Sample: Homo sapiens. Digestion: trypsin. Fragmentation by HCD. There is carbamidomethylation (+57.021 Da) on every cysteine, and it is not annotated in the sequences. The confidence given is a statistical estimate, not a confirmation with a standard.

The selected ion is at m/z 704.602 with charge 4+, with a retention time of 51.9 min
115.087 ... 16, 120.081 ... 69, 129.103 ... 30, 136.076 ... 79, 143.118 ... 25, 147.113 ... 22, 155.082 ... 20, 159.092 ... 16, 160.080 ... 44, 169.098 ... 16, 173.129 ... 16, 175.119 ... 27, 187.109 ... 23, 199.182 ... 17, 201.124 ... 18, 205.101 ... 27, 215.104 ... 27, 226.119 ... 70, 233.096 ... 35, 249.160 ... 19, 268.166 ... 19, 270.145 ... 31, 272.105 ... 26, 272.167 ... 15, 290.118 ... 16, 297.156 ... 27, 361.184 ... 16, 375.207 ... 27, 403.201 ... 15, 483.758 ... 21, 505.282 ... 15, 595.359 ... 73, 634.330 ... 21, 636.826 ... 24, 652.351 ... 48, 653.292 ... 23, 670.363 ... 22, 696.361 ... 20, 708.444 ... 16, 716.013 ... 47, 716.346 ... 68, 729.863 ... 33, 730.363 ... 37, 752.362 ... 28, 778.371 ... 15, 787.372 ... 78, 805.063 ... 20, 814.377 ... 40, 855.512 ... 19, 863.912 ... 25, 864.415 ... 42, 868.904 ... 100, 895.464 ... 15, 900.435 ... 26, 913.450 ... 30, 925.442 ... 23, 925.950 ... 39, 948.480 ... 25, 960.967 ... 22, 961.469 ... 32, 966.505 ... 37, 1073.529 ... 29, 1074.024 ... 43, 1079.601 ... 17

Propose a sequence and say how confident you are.
MTGLGPLPQALYN(deam)GEPFKHEEMNIK (confidence 0.99)

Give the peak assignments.
y1 147.11, y4 505.28, y5 634.33, y7 900.44, y10 2+ 636.83, y12 2+ 729.86, y13 2+ 787.37, y14 2+ 868.90, y15 2+ 925.44, y16 2+ 960.97, y18 2+ 1073.53, y18 3+ 716.01, y21 3+ 805.06, b2 233.10, b3 290.12, b4 403.20, b7 670.36, b9 895.46, b10 966.51, b11 1079.60, y1-H2O 129.10, y13-H2O 2+ 778.37, b3-H2O 272.11, b7-H2O 652.35, b10-H2O 948.48, a2 205.10, a4 375.21, internal-GP 155.08, internal-PQ 226.12, internal-LGP 268.17, internal-PQA 297.16, F immonium 120.08, Y immonium 136.08, y18 3+ 13C 716.35, y12 2+ 13C 730.36, y15 2+ 13C 925.95, y16 2+ 13C 961.47, y18 2+ 13C 1074.02